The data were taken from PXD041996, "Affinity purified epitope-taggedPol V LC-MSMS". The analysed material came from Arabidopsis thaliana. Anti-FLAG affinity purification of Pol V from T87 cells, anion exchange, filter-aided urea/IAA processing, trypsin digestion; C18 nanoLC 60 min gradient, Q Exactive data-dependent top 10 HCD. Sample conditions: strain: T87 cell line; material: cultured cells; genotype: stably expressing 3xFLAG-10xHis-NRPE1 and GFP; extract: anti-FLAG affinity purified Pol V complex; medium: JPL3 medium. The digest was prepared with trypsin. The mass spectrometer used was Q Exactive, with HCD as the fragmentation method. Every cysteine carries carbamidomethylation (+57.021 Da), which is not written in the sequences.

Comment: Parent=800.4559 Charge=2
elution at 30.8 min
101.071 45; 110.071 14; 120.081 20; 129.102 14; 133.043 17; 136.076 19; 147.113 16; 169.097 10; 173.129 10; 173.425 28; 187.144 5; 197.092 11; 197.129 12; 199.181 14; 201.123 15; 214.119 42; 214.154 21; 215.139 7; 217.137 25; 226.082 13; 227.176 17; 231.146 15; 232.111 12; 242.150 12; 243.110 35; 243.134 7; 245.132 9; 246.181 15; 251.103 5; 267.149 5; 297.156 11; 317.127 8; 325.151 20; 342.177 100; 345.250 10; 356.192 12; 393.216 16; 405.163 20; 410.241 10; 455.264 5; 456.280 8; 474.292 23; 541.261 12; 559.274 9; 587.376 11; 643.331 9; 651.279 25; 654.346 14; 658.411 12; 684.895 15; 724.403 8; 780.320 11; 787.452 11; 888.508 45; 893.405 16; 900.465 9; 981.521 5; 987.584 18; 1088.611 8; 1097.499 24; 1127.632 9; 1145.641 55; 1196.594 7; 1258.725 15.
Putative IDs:
* VNQIGTVTEAIEVVK | almost certain
Formula: C70H122N18O24; Theoretical neutral mass: 1598.8879 Da; Precursor mass error: +5.8 ppm; Matched intensity: 56%; Stretches of unproven order: V1-N2, T6-V7
Fragment annotation:
101.071 45 = Imm-Q; 110.071 14 = none; 120.081 20 = none; 129.102 14 = y1-18; 133.043 17 = none; 136.076 19 = none; 147.113 16 = y1; 169.097 10 = none; 173.129 10 = internal TV-28; 173.425 28 = none; 187.144 5 = none; 197.092 11 = b2-17; 197.129 12 = none; 199.181 14 = none; 201.123 15 = internal TV; 214.119 42 = b2; 214.154 21 = internal QI-28; 215.139 7 = internal IE-28; 217.137 25 = none; 226.082 13 = none; 227.176 17 = none; 231.146 15 = none; 232.111 12 = none; 242.150 12 = internal QI; 243.110 35 = internal NQ; 243.134 7 = internal IE; 245.132 9 = none; 246.181 15 = y2; 251.103 5 = none; 267.149 5 = none; 297.156 11 = none; 317.127 8 = none; 325.151 20 = b3-17; 342.177 100 = b3; 345.250 10 = y3; 356.192 12 = internal NQI; 393.216 16 = none; 405.163 20 = none; 410.241 10 = none; 455.264 5 = b4; 456.280 8 = y4-18; 474.292 23 = y4; 541.261 12 = none; 559.274 9 = none; 587.376 11 = y5; 643.331 9 = none; 651.279 25 = none; 654.346 14 = none; 658.411 12 = y6; 684.895 15 = y13-18^2+; 724.403 8 = none; 780.320 11 = none; 787.452 11 = y7; 888.508 45 = y8; 893.405 16 = none; 900.465 9 = none; 981.521 5 = none; 987.584 18 = none; 1088.611 8 = y10; 1097.499 24 = none; 1127.632 9 = y11-18; 1145.641 55 = y11; 1196.594 7 = none; 1258.725 15 = y12.